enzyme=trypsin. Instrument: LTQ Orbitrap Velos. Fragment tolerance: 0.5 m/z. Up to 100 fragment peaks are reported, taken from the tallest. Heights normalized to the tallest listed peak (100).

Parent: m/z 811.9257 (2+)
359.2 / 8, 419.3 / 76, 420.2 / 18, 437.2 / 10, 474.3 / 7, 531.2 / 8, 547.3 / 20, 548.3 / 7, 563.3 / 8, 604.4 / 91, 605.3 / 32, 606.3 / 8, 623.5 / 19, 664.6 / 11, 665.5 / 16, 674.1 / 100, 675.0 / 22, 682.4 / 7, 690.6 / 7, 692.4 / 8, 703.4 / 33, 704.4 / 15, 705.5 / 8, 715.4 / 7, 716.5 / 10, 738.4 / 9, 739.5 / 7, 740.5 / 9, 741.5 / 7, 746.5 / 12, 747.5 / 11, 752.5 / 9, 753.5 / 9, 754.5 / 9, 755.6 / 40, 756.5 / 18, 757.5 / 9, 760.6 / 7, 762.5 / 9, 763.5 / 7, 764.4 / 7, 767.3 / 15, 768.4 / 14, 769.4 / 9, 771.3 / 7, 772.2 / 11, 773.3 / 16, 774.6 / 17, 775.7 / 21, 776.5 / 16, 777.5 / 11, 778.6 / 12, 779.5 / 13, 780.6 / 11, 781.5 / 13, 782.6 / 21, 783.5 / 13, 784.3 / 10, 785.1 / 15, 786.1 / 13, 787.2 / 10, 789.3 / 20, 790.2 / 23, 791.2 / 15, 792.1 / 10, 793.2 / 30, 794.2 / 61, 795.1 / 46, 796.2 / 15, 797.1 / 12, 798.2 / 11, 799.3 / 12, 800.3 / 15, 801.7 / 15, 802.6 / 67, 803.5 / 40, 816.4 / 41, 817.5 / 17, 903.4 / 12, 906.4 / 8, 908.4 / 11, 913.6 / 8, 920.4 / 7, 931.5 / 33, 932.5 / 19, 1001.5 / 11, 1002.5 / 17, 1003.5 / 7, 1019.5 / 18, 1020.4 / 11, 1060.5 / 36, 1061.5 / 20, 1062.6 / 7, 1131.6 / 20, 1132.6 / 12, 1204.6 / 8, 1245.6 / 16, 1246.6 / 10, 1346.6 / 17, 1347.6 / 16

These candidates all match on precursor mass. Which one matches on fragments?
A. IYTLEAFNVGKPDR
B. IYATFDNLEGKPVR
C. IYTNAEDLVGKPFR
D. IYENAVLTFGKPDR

The peptide is IYTNAEDLVGKPFR (C).

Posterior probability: 0.99
Assigned peaks: 674.1: y12²⁺, 604.4: y5, 419.3: y3, 802.6: parent-H2O²⁺, 816.4: y7, 755.6: y13²⁺, 1060.5: y9, 703.4: y6, 931.5: y8, 605.3: y5 13C, 1061.5: y9 13C, 547.3: y4, 789.3: b7-H2O, 1131.6: y10, 623.5: y11²⁺, 932.5: y8 13C, 1019.5: b9, 420.2: y3 13C, 1346.6: y12, 817.5: y7 13C, 1002.5: b9-NH3, 1245.6: y11, 1347.6: y12 13C, 704.4: y6 13C, 1132.6: y10 13C, 903.4: b8-NH3, 1001.5: b9-H2O, 1020.4: b9 13C, 1246.6: y11 13C, 692.4: b6, 1204.6: b11, 563.3: b5, 531.2: y9²⁺, 1003.5: b9-NH3 13C, 920.4: b8, 548.3: y4 13C, 474.3: b4-H2O